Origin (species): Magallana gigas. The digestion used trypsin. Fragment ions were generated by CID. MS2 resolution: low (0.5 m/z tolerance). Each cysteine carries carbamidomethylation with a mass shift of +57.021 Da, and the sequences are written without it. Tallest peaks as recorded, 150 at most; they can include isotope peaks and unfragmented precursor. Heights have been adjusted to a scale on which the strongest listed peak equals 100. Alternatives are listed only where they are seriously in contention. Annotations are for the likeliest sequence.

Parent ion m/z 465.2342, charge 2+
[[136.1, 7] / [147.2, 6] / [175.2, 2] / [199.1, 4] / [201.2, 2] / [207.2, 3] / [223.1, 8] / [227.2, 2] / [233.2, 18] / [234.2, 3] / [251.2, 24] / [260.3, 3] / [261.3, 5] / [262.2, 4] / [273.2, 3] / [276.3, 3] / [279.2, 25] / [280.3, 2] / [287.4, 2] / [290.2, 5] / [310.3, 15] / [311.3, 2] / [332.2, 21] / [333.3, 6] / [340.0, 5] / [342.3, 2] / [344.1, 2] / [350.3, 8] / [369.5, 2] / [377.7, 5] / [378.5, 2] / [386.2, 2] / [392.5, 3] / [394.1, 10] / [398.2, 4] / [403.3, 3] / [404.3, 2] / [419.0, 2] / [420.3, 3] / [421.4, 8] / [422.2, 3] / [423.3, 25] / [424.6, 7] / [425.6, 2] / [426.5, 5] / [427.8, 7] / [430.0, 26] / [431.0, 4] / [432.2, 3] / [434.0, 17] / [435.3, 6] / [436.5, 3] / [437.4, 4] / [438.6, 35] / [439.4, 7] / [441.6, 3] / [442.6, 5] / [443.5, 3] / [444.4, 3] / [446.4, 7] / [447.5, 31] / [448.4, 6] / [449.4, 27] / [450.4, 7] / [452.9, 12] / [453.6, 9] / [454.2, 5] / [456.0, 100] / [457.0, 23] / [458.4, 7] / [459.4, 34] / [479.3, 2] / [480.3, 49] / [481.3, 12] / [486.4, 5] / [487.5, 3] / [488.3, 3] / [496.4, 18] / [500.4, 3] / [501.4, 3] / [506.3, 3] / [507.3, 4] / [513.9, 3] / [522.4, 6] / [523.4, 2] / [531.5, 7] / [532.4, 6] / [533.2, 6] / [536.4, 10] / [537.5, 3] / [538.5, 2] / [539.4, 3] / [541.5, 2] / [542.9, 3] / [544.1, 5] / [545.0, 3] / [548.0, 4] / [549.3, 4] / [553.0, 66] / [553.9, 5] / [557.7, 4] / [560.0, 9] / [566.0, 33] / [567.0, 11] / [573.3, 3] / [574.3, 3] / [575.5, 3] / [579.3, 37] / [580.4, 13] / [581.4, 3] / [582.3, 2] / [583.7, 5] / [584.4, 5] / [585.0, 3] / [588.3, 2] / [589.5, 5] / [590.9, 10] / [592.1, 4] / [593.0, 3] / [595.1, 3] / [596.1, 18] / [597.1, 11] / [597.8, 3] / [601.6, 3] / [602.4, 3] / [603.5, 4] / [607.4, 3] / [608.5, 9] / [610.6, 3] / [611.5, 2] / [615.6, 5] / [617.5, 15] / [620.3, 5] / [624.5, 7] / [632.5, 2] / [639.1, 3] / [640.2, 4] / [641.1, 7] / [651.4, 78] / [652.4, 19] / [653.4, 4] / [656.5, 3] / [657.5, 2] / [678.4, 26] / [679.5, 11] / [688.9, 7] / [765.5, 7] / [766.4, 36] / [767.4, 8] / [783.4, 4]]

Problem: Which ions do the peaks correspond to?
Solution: 147.2: y1 +K, 310.3: y2 +Y, 423.3: y3 +L, 536.4: y4 +L, 651.4: y5 +D, 766.4: y6 +D, 279.2: b2 +YD, 394.1: b3 +D, 507.3: b4 +L, 620.3: b5 +L, 783.4: b6 +Y, 251.2: a2, 456.0: parent-H2O++, 537.5: y4 M+1, 652.4: y5 M+1, 767.4: y6 M+1

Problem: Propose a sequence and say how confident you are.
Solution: YDDLLYK
P(correct): 99%

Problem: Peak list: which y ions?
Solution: y1, y2, y3, y4, y5 and y6.

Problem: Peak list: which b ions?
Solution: b2, b3, b4, b5 and b6.